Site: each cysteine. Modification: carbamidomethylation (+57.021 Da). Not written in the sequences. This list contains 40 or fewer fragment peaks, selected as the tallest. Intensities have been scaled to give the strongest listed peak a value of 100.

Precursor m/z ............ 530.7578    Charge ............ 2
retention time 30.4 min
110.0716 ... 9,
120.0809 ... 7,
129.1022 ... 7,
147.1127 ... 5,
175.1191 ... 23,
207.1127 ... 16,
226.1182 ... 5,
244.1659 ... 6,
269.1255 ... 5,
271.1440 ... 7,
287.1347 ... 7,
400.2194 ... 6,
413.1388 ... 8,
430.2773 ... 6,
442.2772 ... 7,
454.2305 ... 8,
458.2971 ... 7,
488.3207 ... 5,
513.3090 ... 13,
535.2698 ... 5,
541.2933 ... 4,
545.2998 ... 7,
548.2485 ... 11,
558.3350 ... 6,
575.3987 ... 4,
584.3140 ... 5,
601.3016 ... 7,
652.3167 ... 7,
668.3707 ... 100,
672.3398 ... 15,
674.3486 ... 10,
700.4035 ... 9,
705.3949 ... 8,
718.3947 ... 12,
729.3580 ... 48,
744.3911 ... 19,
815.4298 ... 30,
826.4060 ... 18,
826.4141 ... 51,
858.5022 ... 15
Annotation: 729.3580: y(7) | 826.4060: y(8) | 207.1127: a(2) | 672.3398: y(6) | 454.2305: y(4) | 120.0809: imm. F | 129.1022: y(1)-H2O | 601.3016: y(5) | 147.1127: y(1) | 226.1182: internal PGA
Leading candidate: SFPGAFSGYK - 99%
Modifications: none | Monoisotopic mass: 1059.5025 Da | Share of listed intensity explained: 25% | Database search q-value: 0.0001 | Source protein: 4-hydroxy-tetrahydrodipicolinate reductase (CHLRE_14g627850v5, A0A2K3CYH1) | Protein positions: 176-185 | Precursor neutral mass: 1059.501 Da | Residues whose order the peaks leave open: S1-F2, S7-Y9

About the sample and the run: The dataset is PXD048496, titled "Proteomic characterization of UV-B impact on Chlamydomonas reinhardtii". The sample was prepared from Chlamydomonas reinhardtii. Sample conditions: material: cells, membrane-enriched pellet; treatment: control (UV-B blocked); time: 16 h; medium: High Salt Medium. The digesting enzyme was trypsin. Measured on Q Exactive HF.